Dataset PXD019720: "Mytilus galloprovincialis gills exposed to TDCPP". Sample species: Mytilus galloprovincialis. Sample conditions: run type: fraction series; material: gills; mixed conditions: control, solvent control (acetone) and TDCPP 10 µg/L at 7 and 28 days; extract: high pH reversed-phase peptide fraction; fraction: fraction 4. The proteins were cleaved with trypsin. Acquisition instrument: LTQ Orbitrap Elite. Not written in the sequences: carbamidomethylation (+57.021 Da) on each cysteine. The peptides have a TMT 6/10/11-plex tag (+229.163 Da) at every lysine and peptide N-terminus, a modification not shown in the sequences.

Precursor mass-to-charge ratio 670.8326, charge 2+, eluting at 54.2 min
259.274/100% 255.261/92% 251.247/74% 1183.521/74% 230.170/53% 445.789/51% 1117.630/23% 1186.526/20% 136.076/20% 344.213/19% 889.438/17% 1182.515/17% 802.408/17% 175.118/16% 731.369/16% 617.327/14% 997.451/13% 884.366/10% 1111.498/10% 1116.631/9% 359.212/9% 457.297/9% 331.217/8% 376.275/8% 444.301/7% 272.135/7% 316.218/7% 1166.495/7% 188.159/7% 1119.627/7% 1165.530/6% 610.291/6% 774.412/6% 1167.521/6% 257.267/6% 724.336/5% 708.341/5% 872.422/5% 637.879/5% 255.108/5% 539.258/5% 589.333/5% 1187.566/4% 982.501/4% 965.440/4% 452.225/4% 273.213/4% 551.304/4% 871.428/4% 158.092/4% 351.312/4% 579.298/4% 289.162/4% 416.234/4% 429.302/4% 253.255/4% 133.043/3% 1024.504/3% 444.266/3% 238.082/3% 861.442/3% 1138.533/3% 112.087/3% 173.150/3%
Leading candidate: NLCNASYNR (very strong, 99%)
Modified residues: only the fixed ones
Formula: C52[13C]4H90N17[15N]O18S
Calculated monoisotopic mass: 1339.6506 Da
Explained intensity: 31%
Backbone bonds with an ion: 8 of 8
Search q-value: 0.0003
Source protein: Uncharacterized protein (MGAL_10B035596, A0A8B6G9Y3)
Taxon: Mytilus galloprovincialis
Order taken from the database: none
Fragment ions: 175.118 is y1 | 289.162 is y2 | 452.225 is y3 | 539.258 is y4 | 610.291 is y5 | 724.336 is y6 | 884.366 is y7 | 997.451 is y8 | 344.213 is b1 | 457.297 is b2 | 617.327 is b3 | 731.369 is b4 | 802.408 is b5 | 889.438 is b6 | 158.092 is y1-NH3 | 272.135 is y2-NH3 | 871.428 is b6-H2O | 316.218 is a1 | 429.302 is a2 | 589.333 is a3 | 774.412 is a5 | 861.442 is a6 | 112.087 is Imm-R-NH3 | 133.043 is Imm-C(cam) | 136.076 is Imm-Y | 230.170 is whole tag